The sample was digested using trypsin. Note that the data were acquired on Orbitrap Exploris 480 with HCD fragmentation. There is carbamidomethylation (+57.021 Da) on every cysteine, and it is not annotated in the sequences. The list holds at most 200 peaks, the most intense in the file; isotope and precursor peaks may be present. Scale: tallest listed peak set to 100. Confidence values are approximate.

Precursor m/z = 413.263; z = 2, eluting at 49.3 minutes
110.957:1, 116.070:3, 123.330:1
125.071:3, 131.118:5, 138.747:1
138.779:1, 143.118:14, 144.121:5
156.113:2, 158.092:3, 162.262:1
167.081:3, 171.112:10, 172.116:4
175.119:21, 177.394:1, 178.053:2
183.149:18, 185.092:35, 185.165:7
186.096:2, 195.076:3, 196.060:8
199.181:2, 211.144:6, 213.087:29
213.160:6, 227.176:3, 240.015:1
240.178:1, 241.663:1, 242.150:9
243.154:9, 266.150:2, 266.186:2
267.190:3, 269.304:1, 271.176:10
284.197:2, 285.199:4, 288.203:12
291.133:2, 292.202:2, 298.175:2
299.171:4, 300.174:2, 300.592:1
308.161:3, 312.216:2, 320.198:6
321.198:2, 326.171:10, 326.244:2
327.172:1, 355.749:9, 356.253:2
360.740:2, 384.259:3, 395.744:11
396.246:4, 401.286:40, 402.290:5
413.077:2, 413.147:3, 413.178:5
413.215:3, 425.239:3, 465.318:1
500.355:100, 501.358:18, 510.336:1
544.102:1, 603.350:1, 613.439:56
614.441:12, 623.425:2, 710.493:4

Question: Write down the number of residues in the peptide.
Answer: 7 residues long.

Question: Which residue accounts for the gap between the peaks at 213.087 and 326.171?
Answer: gap=113.084; residue=leucine or isoleucine (L/I); residue mass=113.084

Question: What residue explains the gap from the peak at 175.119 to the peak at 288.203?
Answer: Here the gap is 113.084, a match for leucine or isoleucine (L/I) with its residue mass of 113.084.

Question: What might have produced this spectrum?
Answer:
1. DPIVILR (prob. 0.99)

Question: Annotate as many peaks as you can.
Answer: 158.092 [y1-NH3], 175.119 [y1], 183.149 [internal-PI-CO], 185.092 [a2], 185.165 [internal-IV-CO], 186.096 [a2 iso1], 195.076 [b2-H2O], 199.181 [internal-IL-CO], 211.144 [internal-PI], 213.087 [b2], 213.160 [internal-IV], 227.176 [internal-IL], 271.176 [y2-NH3], 288.203 [y2], 298.175 [a3], 308.161 [b3-H2O], 326.171 [b3], 326.244 [internal-IVI], 327.172 [b3 iso1], 355.749 [y6²⁺], 356.253 [y6²⁺ iso1], 384.259 [y3-NH3], 401.286 [y3], 402.290 [y3 iso1], 425.239 [b4], 500.355 [y4], 501.358 [y4 iso1], 613.439 [y5], 614.441 [y5 iso1], 710.493 [y6]

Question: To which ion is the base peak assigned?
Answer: Ion: y4. m/z: 500.355. Corresponds to the last 4 residues (VILR), charge 1+.